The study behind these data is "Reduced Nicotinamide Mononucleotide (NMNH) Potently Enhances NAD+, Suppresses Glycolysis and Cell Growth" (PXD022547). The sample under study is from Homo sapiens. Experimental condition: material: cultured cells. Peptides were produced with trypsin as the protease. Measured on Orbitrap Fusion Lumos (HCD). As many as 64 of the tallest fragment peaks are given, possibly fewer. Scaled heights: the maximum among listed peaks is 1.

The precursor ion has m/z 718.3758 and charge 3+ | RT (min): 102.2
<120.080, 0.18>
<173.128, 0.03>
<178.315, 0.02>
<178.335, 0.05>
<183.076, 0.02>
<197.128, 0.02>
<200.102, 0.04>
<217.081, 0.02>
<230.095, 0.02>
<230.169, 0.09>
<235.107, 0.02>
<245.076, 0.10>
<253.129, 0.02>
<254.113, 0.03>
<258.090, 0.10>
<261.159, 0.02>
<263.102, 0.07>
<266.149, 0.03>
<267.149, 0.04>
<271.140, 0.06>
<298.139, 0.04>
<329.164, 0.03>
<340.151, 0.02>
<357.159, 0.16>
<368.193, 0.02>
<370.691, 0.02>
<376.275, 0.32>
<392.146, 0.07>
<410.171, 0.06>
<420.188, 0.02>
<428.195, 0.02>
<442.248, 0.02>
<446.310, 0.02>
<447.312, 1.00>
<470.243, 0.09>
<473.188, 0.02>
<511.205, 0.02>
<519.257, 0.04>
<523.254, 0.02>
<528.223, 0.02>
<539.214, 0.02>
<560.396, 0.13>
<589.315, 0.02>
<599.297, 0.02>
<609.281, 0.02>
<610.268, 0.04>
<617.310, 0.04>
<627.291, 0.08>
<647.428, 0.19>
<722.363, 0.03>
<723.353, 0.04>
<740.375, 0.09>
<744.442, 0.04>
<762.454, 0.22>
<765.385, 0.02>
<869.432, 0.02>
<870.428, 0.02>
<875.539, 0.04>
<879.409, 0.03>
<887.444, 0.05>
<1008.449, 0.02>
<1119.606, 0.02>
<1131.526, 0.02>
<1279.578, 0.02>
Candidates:
1) QAAPC[Carbamidomethyl]VLFFDELDSIAK[TMT6plex] (prob. 0.99)
Modifications: carbamidomethylation on C5 and a TMT 6/10/11-plex tag on K17 | Share of listed intensity explained: 87% | Bond coverage: 14 of 16 | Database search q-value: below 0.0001 | From protein: Transitional endoplasmic reticulum ATPase (VCP, P55072) | Residues: 568-584 | Observed mass: 2152.106 Da | Residues the ladder does not order: Q1-A2, D10-E11
Assignments: {"120.080": "Imm-F", "183.076": "b2-NH3", "200.102": "b2", "217.081": "internal DE-CO", "230.095": "internal PC[Carbamidomethyl]-CO", "230.169": "whole tag", "235.107": "internal FD-CO", "245.076": "internal DE", "253.129": "b3-H2O", "254.113": "b3-NH3", "258.090": "internal PC[Carbamidomethyl]", "261.159": "internal LF", "263.102": "internal FD", "271.140": "b3", "357.159": "internal PC[Carbamidomethyl]V", "368.193": "b4", "376.275": "y1", "392.146": "internal FDE", "410.171": "internal FFD", "428.195": "internal APC[Carbamidomethyl]V", "447.312": "y2", "470.243": "internal PC[Carbamidomethyl]VL", "473.188": "internal DELD", "523.254": "internal LFFD", "528.223": "b5", "539.214": "internal FFDE", "560.396": "y3", "599.297": "a6", "609.281": "b6-H2O", "610.268": "b6-NH3", "617.310": "internal PC[Carbamidomethyl]VLF", "627.291": "b6", "647.428": "y4", "722.363": "b7-H2O", "723.353": "b7-NH3", "740.375": "b7", "744.442": "y5-H2O", "762.454": "y5", "869.432": "b8-H2O", "875.539": "y6", "887.444": "b8", "1119.606": "y8", "1131.526": "b10-H2O"}